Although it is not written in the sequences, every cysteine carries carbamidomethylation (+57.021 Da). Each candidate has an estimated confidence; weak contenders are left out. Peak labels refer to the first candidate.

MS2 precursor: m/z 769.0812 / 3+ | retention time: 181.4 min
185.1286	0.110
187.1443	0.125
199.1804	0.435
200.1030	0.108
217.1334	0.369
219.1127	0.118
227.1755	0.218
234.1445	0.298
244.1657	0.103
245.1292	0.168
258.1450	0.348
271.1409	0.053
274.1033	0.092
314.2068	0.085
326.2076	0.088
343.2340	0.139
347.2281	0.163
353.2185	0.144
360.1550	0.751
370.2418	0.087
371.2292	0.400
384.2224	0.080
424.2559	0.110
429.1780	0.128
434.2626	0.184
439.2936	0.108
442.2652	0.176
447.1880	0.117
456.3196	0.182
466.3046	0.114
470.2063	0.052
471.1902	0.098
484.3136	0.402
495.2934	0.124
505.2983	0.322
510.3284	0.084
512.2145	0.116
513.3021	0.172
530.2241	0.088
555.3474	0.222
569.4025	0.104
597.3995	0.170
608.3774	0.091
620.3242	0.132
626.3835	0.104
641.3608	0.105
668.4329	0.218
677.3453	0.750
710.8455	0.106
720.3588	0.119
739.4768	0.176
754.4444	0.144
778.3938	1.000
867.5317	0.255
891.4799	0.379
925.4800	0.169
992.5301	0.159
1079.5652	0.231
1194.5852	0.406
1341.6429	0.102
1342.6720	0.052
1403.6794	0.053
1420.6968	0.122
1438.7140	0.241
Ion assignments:
234.1445,y2 +SK
347.2281,y3 +L
434.2626,y4 +S
505.2983,y5 +A
620.3242,y6 +D
677.3453,y7 +G
778.3938,y8 +T
891.4799,y9 +L
992.5301,y10 +T
1079.5652,y11 +S
1194.5852,y12 +D
1341.6429,y13 +F
1438.7140,y14 +P
227.1755,b2 +LL
314.2068,b3 +S
371.2292,b4 +G
484.3136,b5 +L
597.3995,b6 +L
668.4329,b7 +A
739.4768,b8 +A
867.5317,b9 +Q
1420.6968,y14-H2O
710.8455,y14-H2O 2+
353.2185,b4-H2O
466.3046,b5-H2O
199.1804,a2
343.2340,a4
456.3196,a5
569.4025,a6
185.1286,int(LA)
200.1030,int(AQ)
217.1334,int(PF-CO)
245.1292,int(PF)
258.1450,int(LSG)
271.1409,int(AAQ)
274.1033,int(TGD)
360.1550,int(PFD)
384.2224,int(LAAQ)
447.1880,int(PFDS)
Shortlist:
* LLSGLLAAQPFDSTLTGDASLSK	very high, 99%
Modifications: none
Chemical formula: C102H169N25O35
Calculated mass: 2304.2213 Da
Matched intensity: 78%
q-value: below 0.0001

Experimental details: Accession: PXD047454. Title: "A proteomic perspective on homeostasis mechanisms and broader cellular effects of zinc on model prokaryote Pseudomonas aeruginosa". The sample comes from Pseudomonas aeruginosa PAO1. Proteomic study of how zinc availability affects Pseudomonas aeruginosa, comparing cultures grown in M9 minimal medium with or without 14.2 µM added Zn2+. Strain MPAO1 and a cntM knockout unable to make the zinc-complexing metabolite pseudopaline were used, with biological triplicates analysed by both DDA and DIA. Enzyme used for proteolysis: trypsin. The spectra were recorded on Q Exactive.